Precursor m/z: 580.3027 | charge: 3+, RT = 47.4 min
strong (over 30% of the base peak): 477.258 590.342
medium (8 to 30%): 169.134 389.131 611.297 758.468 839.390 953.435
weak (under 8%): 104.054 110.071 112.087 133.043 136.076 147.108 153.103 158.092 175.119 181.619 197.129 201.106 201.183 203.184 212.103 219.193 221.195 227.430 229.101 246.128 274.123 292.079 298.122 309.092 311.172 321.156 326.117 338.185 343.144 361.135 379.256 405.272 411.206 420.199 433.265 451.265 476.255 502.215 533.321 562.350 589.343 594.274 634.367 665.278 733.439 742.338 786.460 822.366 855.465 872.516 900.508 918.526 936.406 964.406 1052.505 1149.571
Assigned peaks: 175.12 = y1 +R, 338.19 = y2 +Y, 451.27 = y3 +I, 611.30 = y4 +C[Carbamidomethyl], 742.34 = y5 +M, 839.39 = y6 +P, 420.20 = y6^2, 953.44 = y7 +N, 1052.51 = y8 +V, 477.26 = b1 +[iTRAQ8plex]-D[Carbamidomethyl], 590.34 = b2 +I, 786.46 = b4 +PV, 900.51 = b5 +N, 158.09 = y1-17, 321.16 = y2-17, 594.27 = y4-17, 822.37 = y6-17, 936.41 = y7-17, 562.35 = a2, 758.47 = a4, 872.52 = a5, 169.13 = PV-28 internal, 197.13 = PV internal, 201.11 = PM-28 internal, 212.10 = NP internal, 229.10 = PM internal, 246.13 = C[Carbamidomethyl]I-28 internal, 274.12 = C[Carbamidomethyl]I internal, 292.08 = MC[Carbamidomethyl] internal, 311.17 = PVN internal, 343.14 = NPM internal, 389.13 = PMC[Carbamidomethyl] internal, 502.22 = PMC[Carbamidomethyl]I internal, 665.28 = PMC[Carbamidomethyl]IY internal, 104.05 = imm M, 112.09 = imm R-17, 133.04 = imm C(cam), 136.08 = imm Y
Sequences that fit:
1) [iTRAQ8plex]-D[Carbamidomethyl]IPVNPMC[Carbamidomethyl]IYR: good, 90%
Mods: an iTRAQ 8-plex tag on the N-terminus, carbamidomethylation on D1 and carbamidomethylation on C8
Molecular formula: C69[13C]7H123N20[15N]O21S2
Error: +0.8 ppm
Explained intensity: 83%
Bond coverage: 10 of 10
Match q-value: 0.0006
Neutral mass: 1737.886 Da
Residues whose order the peaks leave open: none

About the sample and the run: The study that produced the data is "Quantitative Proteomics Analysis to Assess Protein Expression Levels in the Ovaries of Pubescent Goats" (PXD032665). The biological source of the sample is Capra hircus. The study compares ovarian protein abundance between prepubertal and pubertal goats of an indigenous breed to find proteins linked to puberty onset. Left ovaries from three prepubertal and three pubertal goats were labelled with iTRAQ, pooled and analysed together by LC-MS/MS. Conditions of this sample: strain: Anhui white goat; material: ovary; itraq mix: prepubertal and pubertal ovaries. Enzyme used for proteolysis: trypsin. The instrument was Q Exactive HF.